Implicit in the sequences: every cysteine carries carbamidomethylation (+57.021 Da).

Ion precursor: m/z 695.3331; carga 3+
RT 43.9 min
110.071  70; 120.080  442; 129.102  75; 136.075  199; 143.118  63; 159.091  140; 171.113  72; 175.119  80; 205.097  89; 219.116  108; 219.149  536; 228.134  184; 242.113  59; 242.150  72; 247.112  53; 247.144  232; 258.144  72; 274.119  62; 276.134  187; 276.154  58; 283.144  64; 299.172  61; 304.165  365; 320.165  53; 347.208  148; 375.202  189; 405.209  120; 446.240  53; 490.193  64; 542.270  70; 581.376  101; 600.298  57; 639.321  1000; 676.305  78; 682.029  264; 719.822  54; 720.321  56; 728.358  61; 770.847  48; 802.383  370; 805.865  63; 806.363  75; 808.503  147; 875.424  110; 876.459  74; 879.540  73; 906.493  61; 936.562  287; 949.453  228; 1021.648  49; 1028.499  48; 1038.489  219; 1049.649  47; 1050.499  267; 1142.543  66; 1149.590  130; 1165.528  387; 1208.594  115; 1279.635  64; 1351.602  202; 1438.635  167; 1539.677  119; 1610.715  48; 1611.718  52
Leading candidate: VFGAVATSWDTFYPHSE[Methyl]R (prob. 90%)
Mods: methylation on E17
Molecular formula: C97H134N24O28
Share of listed intensity explained: 72%
Cleavages seen: 15 of 17
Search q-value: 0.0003
Measured neutral mass: 2082.977 Da
Residues whose order the peaks leave open: V1-F2, S16-E17
Marked peaks: Imm-H 110.071; Imm-F 120.080; Imm-Y 136.075; internal AV-CO 143.118; Imm-W 159.091; internal AV 171.113; y1 175.119; internal FG 205.097; a2 219.149; internal GAV 228.134; internal AVA 242.150; b2 247.144; internal SW 274.119; internal FGA 276.134; internal GAVA 299.172; b3 304.165; y5^2 320.165; a4 347.208; b4 375.202; y3 405.209; internal TSWD 490.193; y4 542.270; y5 639.321; y10^2 676.305; y11^2 719.822; y11^2 M+1 720.321; y6 802.383; y13^2 805.865; y13^2 M+1 806.363; y7 949.453; y8 1050.499; y9 1165.528; y10 1351.602; y11 1438.635; y12 1539.677; y13 1610.715; y13 M+1 1611.718

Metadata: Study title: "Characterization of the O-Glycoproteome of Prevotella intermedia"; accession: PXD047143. This one is from Prevotella intermedia ATCC 25611 = DSM 20706. Experimental condition: strain: ATCC 25611. For digestion, trypsin was used. Which instrument? Orbitrap Fusion Lumos.